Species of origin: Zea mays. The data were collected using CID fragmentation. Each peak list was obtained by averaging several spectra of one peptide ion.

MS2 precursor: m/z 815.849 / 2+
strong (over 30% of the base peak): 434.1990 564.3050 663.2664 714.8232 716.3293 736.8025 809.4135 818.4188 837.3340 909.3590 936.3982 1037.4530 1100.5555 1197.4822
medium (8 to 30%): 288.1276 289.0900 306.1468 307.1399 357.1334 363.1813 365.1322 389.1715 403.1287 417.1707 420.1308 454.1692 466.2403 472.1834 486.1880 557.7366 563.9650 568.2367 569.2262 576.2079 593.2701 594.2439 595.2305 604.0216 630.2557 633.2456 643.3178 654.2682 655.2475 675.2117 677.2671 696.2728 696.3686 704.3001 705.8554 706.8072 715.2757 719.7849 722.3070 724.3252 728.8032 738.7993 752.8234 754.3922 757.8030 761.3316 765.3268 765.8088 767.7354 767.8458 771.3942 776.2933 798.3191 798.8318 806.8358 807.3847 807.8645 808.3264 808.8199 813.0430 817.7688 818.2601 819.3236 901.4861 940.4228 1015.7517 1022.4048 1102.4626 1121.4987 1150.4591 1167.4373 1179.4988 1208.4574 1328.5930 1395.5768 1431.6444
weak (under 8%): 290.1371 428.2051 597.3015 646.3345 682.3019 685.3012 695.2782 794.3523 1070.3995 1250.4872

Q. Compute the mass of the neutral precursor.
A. The neutral mass is 1629.683 Da, from (m/z − 1.00728) × 2.

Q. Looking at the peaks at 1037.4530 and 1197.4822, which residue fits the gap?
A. Delta = 160.0292; match: cysteine (C) with carbamidomethylation (residue mass 160.0306).

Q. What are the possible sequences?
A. TGFQC[Carbamidomethyl]TVDEETSEK (99%)

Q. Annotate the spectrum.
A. b3-H2O 288.1276, QC[Carbamidomethyl] internal 289.0900, b3 306.1468, y3 363.1813, b4-NH3 417.1707, b4 434.1990, b5-H2O 576.2079, y5 593.2701, b5 594.2439, y11-H2O++ 654.2682, y11++ 663.2664, b6-H2O 677.2671, b6 695.2782, y6-H2O 704.3001, y6 722.3070, y12++ 736.8025, y13++ 765.3268, b7 794.3523, p-H2O++ 806.8358, y7-H2O 819.3236, y7 837.3340, b8 909.3590, y8 936.3982, y9 1037.4530, b10-NH3 1150.4591, b10 1167.4373, y10-H2O 1179.4988, y10 1197.4822, b11-H2O 1250.4872

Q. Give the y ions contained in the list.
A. y3, y5, y6, y7, y8, y9, y10, y11, y12 and y13.

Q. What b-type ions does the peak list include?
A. b3, b4, b5, b6, b7, b8 and b10.